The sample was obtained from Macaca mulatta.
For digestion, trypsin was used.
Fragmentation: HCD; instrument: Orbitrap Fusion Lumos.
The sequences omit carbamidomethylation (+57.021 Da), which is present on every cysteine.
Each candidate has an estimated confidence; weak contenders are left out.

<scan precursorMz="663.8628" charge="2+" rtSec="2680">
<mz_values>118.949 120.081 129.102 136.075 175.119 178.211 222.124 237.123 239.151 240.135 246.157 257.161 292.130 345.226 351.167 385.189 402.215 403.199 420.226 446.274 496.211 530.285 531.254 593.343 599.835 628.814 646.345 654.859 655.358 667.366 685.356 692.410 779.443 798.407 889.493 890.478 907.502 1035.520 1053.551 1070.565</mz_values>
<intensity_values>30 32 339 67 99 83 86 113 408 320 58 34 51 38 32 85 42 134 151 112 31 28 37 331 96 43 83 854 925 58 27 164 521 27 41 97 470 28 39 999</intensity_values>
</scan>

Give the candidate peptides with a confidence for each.
- QKYQSVFTVAR - 0.99

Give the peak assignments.
175.119 is y_1 | 246.157 is y_2 | 345.226 is y_3 | 446.274 is y_4 | 593.343 is y_5 | 692.410 is y_6 | 779.443 is y_7 | 907.502 is y_8 | 1070.565 is y_9 | 599.835 is y_10 2+ | 257.161 is b_2 | 420.226 is b_3 | 889.493 is y_8-H2O | 890.478 is y_8-NH3 | 239.151 is b_2-H2O | 240.135 is b_2-NH3 | 402.215 is b_3-H2O | 403.199 is b_3-NH3 | 531.254 is b_4-NH3 | 654.859 is precursor-H2O 2+ | 292.130 is int YQ | 120.081 is imm. F | 136.075 is imm. Y | 655.358 is precursor-H2O 2+ isotope

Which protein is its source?
Complement C1q C chain (C1QC, F7HEL0), residues 116 to 126.

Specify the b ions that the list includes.
b2 and b3.

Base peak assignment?
The peak at m/z 1070.565 is assigned to y_9, which represents the last 9 residues (YQSVFTVAR), charge 1+.

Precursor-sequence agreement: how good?
The expected m/z is 663.8619, making the error +1.4 ppm.